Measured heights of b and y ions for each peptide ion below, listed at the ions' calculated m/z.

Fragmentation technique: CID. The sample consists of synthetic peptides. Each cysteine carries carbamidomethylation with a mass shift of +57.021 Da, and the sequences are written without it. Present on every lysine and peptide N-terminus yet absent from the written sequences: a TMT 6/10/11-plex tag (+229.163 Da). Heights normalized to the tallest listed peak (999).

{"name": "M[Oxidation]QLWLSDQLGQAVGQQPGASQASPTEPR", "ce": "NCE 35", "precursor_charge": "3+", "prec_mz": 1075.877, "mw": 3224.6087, "mass": [1197.5858,599.3148,1043.5116,686.3468,917.5116,972.4745,757.3839,1715.8988,904.9479,1054.0300,804.4276,1360.7133,885.4424,1325.6444,805.4001,1004.5436,1510.7245,1247.6292,618.3483,933.4587,1545.7933,1616.8304,663.3259,1119.5706,1304.6411,755.8658,840.9186,1111.5435,1417.7347,727.3552,990.0007,1900.9789,505.2642,1100.5331,1211.6014,377.2056,1155.0594,343.6770,401.2143,502.2620,1425.2125,1453.7030,1609.7928,1680.8300,1772.9203,1808.8885,443.2249,1978.9941,486.7409], "y": [999,649,390,280,250,250,220,220,190,190,180,180,150,150,140,140,140,130,120,120,120,120,90,90,90,80,80,80,80,70,70,70,60,60,50,40,40,30,30,30,30,30,30,30,30,30,20,20,10], "ion": ["y12","y5","y10","y6","b5","y9","y7","b13","y18++","y21++","b4","b9","y8","y13","y16++","b6","y15","b8","b3","y19++","b11","b12","y13++","b7","y25++","y15++","y17++","y22++","b10","y14++","y20++","b15","b2","y11","y24++","b1","y23++","y6++","y3","y4","y27++","y14","y16","y17","b14","y18","y8++","y20","y9++"]}

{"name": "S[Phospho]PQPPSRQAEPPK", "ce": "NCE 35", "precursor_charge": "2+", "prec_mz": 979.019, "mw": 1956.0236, "mass": [570.3813,780.9384,1387.6569,1335.7582,473.3285,622.2799,376.2757,791.3848,1560.8695,571.3300,699.4238,397.1686,770.4610,816.3854,898.5195,668.3828,732.4120,719.3327,742.8585,1258.6143,903.4175,594.2922,1054.6206,1238.7054,530.2629,694.3321,1059.5186,1187.5771,494.2213], "y": [999,869,599,589,430,380,340,290,260,210,140,130,110,110,110,70,60,50,50,50,40,30,30,30,20,20,20,20,10], "ion": ["y3","y12++","b10","y10","y2","b3","y1","b12++","y12","y8++","y4","b1","y5","b5","y6","y10++","y11++","b4","b11++","b9","b6","b8++","y7","y9","b7++","b10++","b7","b8","b2"]}

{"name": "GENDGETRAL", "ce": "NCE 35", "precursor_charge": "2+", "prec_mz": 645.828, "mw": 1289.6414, "mass": [460.2878,831.3682,589.3304,544.7621,530.2772,416.2343,580.2807,875.4218,702.3256,932.4159,287.1917,761.3788,359.2401,502.7358,1004.4644], "y": [999,829,559,350,200,190,100,100,80,70,40,30,20,20,20], "ion": ["y4","b6","y5","b8++","b3","b2","b9++","y8","b5","b7","b1","y7","y3","y9++","y9"]}

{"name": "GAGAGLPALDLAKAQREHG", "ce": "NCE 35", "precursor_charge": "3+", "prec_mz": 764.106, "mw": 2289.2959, "mass": [619.8620,656.3929,1052.5938,677.3754,733.9175,817.9624,697.3376,797.4901,543.3088,1039.6097,967.0445,626.3005,897.0379,1002.5630,824.4828,833.0086,498.2419,563.3199,753.4457,903.0152,937.5668,938.5338,1054.5955,486.2874,874.5045,975.0884,358.2288,415.2502,1125.6326,1238.7167,527.8014,1353.7437,287.1917,1634.9176,313.6539,342.1408,1108.1392,1165.6779,349.1725,1236.7150], "y": [999,494,453,371,226,216,185,185,154,154,144,134,134,134,124,113,103,103,103,103,82,82,82,72,72,72,62,51,51,51,41,41,31,31,21,21,21,21,10,10], "ion": ["y9++","b6","b10","y10++","y11++","y13++","y6","b13++","b5","b17++","y17++","y5","b15++","y18++","b8","b14++","y4","y8++","b7","y15++","b9","y16++","y7","b4","y14++","b16++","b2","b3","y8","y9","y7++","y10","b1","y13","y5++","y3","b18++","b11","y6++","b12"]}

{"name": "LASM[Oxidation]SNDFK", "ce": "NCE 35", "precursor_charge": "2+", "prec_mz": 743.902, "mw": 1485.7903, "mass": [523.3442,964.4607,343.2543,414.2914,1144.5505], "y": [999,500,100,100,100], "ion": ["y2","b7","b1","b2","y8"]}

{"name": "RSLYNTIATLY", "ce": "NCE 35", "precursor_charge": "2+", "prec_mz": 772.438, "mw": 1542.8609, "mass": [625.3588,574.8349,681.3818,539.3163,1148.6625,1077.6254,482.7743,1249.7102,749.4507,964.5413,295.1652,473.3033,863.4937,432.2505,586.3874,386.2713,1362.7943], "y": [999,470,430,190,160,130,120,90,50,50,30,30,30,20,20,10,10], "ion": ["b9++","b8++","y6","b7++","b8","b7","b6++","b9","b4","b6","y2","b2","b5","b5++","b3","b1","b10"]}

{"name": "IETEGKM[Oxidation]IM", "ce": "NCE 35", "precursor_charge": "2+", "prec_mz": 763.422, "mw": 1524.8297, "mass": [688.8966,632.3546,702.3871,472.2969,558.8369,824.4572,343.2543,1054.5474,1183.5900,573.3445,953.4998,1116.6665,410.1778], "y": [999,559,490,410,350,260,250,250,250,100,60,30,10], "ion": ["b8++","b7++","b4","b2","b6++","y5","b1","y7","y8","b3","y6","b6","y3"]}

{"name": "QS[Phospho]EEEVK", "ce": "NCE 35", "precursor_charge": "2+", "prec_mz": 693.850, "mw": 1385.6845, "mass": [654.2697,376.2757,1011.4233,604.3867,862.4719,733.4293,515.2388,475.3441,1029.4703], "y": [999,180,70,50,50,40,20,10,10], "ion": ["b3","y1","b6","y3","y5","y4","y6++","y2","y6"]}

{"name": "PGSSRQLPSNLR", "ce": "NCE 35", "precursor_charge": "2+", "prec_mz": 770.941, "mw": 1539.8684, "mass": [683.8857,1366.7640,586.3307,627.3436,827.4734,955.5522,714.4096,699.4148,842.4682,1253.6799,384.2444,570.3221,402.2459,471.2765,489.2780,535.8069,558.3085,579.3229,1139.6371,288.2030,478.2798,526.8062,983.5745,1070.6066,1157.6385,421.7377,492.2909,1052.6050], "y": [999,703,629,481,444,444,407,370,222,185,148,148,111,111,111,111,111,111,111,74,74,74,74,74,74,37,37,37], "ion": ["b11++","b11","y5","b10++","y7","b7","b5","y6","b6","b10","b2","b9++","y3","b3","y4","y9++","b4","y10++","b9","y2","b7++","b8++","y8","y9","y10","b6++","y8++","b8"]}

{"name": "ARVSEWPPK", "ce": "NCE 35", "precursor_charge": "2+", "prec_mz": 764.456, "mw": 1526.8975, "mass": [570.3813,376.2757,958.5308,772.4515,473.3285,643.4089,1071.6036,1152.6364,528.2954,1055.5835,1227.7047,457.3084,486.7712,576.8218,885.5032,301.2073,386.7294,556.3768,614.3560,972.5352,536.3054], "y": [999,819,709,689,410,140,140,130,120,110,90,80,80,80,70,50,50,50,40,30,20], "ion": ["y3","y1","b6","b5","y2","b4","y7","b8","b7++","b7","y8","b2","y6++","b8++","y5","b1","b5++","b3","y8++","y6","y7++"]}

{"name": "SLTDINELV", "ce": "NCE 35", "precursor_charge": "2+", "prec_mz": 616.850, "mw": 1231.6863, "mass": [1002.5305,759.4450,231.1703,474.2558,531.3340,587.3399,873.4879], "y": [999,294,176,118,118,59,59], "ion": ["b7","b5","y2","y4","b3","y5","b6"]}